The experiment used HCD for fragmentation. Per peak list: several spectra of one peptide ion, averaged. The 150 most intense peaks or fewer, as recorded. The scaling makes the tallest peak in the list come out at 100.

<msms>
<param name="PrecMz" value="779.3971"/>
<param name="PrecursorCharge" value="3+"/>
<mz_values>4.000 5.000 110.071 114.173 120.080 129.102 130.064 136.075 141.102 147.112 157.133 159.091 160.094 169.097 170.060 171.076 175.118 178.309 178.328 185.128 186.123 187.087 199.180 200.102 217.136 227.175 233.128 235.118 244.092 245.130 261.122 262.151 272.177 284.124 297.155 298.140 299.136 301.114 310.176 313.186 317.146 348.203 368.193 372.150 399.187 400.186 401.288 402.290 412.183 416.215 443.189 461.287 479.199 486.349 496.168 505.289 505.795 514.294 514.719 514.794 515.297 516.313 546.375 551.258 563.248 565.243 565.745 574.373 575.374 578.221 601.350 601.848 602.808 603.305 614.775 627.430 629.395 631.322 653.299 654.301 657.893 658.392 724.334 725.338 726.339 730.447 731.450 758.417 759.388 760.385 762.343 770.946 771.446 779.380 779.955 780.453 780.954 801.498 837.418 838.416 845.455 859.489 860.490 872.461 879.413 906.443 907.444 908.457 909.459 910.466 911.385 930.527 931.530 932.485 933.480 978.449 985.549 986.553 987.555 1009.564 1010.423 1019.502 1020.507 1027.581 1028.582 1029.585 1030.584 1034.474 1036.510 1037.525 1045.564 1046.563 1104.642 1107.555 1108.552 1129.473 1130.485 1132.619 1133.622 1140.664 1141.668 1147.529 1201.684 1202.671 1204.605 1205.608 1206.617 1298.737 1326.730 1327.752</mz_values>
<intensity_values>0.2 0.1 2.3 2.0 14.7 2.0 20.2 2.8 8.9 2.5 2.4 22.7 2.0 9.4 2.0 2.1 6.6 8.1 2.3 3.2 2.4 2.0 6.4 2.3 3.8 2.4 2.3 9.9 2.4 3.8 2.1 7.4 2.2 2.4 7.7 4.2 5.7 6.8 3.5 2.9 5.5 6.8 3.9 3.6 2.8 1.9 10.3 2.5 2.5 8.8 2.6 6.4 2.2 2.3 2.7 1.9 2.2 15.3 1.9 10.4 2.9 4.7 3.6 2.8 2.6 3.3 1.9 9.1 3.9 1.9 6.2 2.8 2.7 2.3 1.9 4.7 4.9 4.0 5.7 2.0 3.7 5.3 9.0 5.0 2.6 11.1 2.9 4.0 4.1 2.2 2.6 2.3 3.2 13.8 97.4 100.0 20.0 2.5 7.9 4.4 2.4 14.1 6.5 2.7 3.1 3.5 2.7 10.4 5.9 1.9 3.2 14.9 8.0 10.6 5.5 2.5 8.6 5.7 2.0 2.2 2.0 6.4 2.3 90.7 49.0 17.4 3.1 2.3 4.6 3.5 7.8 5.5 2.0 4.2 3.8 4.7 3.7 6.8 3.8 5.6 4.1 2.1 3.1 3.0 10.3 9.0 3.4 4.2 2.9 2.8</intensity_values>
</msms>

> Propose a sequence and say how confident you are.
{"STQVY[+31.9898]GQDVWLPAETLDLIR": "very strong"}

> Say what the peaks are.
[(175.118, "y1"), (401.288, "y3"), (516.313, "y4"), (629.395, "y5"), (730.447, "y6"), (859.489, "y7"), (930.527, "y8"), (1027.581, "y9"), (514.294, "y9++"), (1140.664, "y10"), (317.146, "b3"), (416.215, "b4"), (1009.564, "y9-H2O"), (505.289, "y9-H2O++"), (171.076, "b2-H2O"), (299.136, "b3-H2O"), (399.187, "b4-NH3"), (298.140, "internal PAE"), (301.114, "internal GQD"), (400.186, "internal GQDV"), (496.168, "internal Y[+31.9898]GQD"), (136.075, "Y immonium"), (159.091, "W immonium"), (160.094, "W immonium isotope"), (402.290, "y3 isotope"), (505.795, "y9-H2O++ isotope"), (514.794, "y9++ isotope"), (515.297, "y9++ 2nd isotope"), (731.450, "y6 isotope"), (860.490, "y7 isotope"), (931.530, "y8 isotope"), (1028.582, "y9 isotope"), (1029.585, "y9 2nd isotope"), (1030.584, "y9 3rd isotope"), (1141.668, "y10 isotope")]

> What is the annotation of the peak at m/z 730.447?
Assignment for m/z 730.447: y6, i.e. the last 6 residues (TLDLIR), charge 1+.

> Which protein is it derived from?
Isocitrate dehydrogenase [NADP] (icd, P08200), residues 74 to 93.